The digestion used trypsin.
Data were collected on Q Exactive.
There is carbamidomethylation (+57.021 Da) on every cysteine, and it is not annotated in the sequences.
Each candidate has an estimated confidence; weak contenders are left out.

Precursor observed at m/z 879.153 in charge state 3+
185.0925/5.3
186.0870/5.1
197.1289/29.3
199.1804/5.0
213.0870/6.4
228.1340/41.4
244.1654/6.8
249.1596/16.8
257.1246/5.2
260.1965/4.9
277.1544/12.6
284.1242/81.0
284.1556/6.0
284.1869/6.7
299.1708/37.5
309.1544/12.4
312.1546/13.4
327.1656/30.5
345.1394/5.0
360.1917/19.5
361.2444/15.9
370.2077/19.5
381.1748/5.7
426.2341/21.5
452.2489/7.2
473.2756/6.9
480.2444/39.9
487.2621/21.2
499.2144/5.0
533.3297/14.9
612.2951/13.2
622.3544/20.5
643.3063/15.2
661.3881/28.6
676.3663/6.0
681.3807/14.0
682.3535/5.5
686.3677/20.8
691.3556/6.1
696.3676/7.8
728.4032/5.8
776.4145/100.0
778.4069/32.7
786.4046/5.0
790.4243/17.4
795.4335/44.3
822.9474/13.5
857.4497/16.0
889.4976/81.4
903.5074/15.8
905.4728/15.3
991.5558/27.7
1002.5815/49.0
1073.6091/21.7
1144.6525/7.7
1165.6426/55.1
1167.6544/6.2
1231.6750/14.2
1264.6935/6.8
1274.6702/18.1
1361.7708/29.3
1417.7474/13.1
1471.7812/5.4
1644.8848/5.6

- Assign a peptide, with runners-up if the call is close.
  LNAAPTQVPVPADPVYLLDQTATIK (0.99)

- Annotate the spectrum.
  185.0925 → int(DP-28)
186.0870 → int(NA)
197.1289 → int(VP)
213.0870 → int(DP)
228.1340 → b2
249.1596 → int(YL-28)
257.1246 → int(NAA)
260.1965 → y2
277.1544 → int(YL)
284.1242 → int(PAD)
299.1708 → b3
309.1544 → int(PTQ-18)
312.1546 → int(DPV)
327.1656 → int(PTQ)
345.1394 → int(DQT)
360.1917 → int(PVY)
361.2444 → y3
370.2077 → b4
381.1748 → int(PADP)
426.2341 → int(PTQV)
473.2756 → int(PVYL)
480.2444 → int(PVPAD)
533.3297 → y5
622.3544 → int(PTQVPV)
643.3063 → int(PADPVY)
661.3881 → y6
681.3807 → y12^2
696.3676 → b7
776.4145 → y7
778.4069 → b8-17
795.4335 → b8
822.9474 → y15^2
889.4976 → y8
991.5558 → b10
1002.5815 → y9
1165.6426 → y10
1274.6702 → b13
1361.7708 → y12
1644.8848 → y15